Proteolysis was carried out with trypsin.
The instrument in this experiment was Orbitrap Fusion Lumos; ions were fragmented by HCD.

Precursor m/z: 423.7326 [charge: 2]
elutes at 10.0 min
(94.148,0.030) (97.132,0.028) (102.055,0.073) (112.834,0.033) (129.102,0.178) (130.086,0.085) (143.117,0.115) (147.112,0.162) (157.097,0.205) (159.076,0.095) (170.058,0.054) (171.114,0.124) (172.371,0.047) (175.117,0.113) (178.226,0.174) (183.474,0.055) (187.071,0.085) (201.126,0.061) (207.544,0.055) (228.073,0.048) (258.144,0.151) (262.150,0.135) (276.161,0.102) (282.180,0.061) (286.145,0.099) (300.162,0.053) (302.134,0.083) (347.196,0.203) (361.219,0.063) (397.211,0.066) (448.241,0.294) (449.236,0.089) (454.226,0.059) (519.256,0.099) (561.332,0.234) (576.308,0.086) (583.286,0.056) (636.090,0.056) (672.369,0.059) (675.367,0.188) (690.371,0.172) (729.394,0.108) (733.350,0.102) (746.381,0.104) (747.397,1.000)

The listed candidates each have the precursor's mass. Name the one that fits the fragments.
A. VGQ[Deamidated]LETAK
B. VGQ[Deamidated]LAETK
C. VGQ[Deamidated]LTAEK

The answer is C, VGQ[Deamidated]LTAEK. Compare the matched b and y ions: 7 for A, 7 for B and 9 for C.

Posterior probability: 0.99
Fragment annotation:
mz,ion
147.11,y1 +K
276.16,y2 +E
347.20,y3 +A
448.24,y4 +T
561.33,y5 +L
690.37,y6 +Q[Deamidated]
747.40,y7 +G
157.10,b2 +VG
286.15,b3 +Q[Deamidated]
130.09,y1-NH3
672.37,y6-H2O
729.39,y7-H2O
129.10,a2
258.14,a3
187.07,GQ[Deamidated] internal
102.06,imm(E)